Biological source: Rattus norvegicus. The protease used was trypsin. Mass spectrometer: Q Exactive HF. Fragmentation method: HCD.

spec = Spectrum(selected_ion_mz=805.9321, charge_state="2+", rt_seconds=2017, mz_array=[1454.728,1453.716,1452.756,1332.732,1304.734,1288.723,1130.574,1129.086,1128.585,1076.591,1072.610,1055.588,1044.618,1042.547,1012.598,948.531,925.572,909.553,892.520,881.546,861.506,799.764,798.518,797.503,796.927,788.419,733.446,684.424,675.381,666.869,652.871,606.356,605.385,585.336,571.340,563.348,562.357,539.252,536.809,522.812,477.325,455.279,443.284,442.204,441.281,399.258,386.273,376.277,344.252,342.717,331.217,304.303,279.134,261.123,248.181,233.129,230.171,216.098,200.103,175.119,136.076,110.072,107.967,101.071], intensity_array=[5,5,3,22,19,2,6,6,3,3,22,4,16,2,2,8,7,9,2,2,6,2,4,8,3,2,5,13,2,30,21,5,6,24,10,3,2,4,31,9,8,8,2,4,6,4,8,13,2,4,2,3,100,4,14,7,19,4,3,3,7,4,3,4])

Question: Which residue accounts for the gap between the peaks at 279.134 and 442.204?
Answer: gap=163.070; residue=tyrosine (Y); residue mass=163.063

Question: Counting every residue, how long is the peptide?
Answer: 11 residues long.

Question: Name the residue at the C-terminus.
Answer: Tyrosine, written Y.

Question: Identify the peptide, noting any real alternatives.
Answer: (tmt)-RPIQGQYPYPY
Confidence: 98%
Alternatives: none

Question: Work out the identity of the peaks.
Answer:
101.071	imm Q
136.076	imm Y
230.171	tag ion
261.123	y2-H2O
279.134	y2
386.273	b1
442.204	y3
455.279	b6++
536.809	b7++
539.252	y4
585.336	b8++
666.869	b9++
796.927	precursor-H2O++
892.520	b6-NH3
909.553	b6
1044.618	a7
1055.588	b7-NH3
1072.610	b7
1304.734	a9
1332.732	b9

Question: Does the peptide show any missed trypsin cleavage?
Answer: No, none.

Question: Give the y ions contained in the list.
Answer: y2, y3 and y4.

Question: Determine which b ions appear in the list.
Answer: b1, b6, b7, b8 and b9.